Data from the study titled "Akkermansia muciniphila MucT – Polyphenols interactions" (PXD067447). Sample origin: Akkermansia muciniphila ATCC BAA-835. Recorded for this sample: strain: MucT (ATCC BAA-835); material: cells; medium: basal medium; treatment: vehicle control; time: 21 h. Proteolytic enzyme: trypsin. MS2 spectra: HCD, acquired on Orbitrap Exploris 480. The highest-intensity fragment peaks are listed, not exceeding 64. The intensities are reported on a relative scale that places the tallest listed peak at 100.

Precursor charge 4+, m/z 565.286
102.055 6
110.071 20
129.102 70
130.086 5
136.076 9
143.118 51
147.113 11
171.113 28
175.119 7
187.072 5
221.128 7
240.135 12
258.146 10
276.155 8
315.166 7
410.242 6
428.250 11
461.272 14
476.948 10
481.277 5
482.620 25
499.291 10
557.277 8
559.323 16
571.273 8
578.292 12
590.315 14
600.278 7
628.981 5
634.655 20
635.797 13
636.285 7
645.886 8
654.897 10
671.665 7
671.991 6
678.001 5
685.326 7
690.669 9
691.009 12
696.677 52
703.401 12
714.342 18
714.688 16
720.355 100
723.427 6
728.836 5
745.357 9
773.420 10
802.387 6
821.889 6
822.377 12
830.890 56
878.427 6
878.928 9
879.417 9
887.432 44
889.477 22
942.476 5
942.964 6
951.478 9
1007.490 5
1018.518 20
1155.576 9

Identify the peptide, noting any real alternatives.
VAGEKLGNGNYHEWIEGKEK 99%

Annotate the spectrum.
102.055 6 imm E
110.071 20 imm H
129.102 70 y_1-H2O
130.086 5 y_1-NH3
136.076 9 imm Y
143.118 51 a_2
147.113 11 y_1
171.113 28 b_2
175.119 7 none
187.072 5 int GE
221.128 7 none
240.135 12 none
258.146 10 y_2-H2O
276.155 8 y_2
315.166 7 int GEK
410.242 6 none
428.250 11 int GEKL
461.272 14 y_4
476.948 10 none
481.277 5 none
482.620 25 none
499.291 10 none
557.277 8 none
559.323 16 none
571.273 8 none
578.292 12 y_9 2+
590.315 14 y_5
600.278 7 none
628.981 5 none
634.655 20 y_16 3+
635.797 13 none
636.285 7 none
645.886 8 none
654.897 10 none
671.665 7 none
671.991 6 none
678.001 5 none
685.326 7 b_13 2+
690.669 9 none
691.009 12 none
696.677 52 y_18 3+
703.401 12 y_6
714.342 18 none
714.688 16 none
720.355 100 y_19 3+
723.427 6 none
728.836 5 none
745.357 9 y_12 2+
773.420 10 none
802.387 6 none
821.889 6 y_14-H2O 2+
822.377 12 y_14-NH3 2+
830.890 56 y_14 2+
878.427 6 y_15-H2O 2+
878.928 9 y_15-H2O 2+ iso1
879.417 9 none
887.432 44 y_15 2+
889.477 22 y_7
942.476 5 y_16-H2O 2+
942.964 6 y_16-NH3 2+
951.478 9 y_16 2+
1007.490 5 y_17-NH3 2+
1018.518 20 y_8
1155.576 9 y_9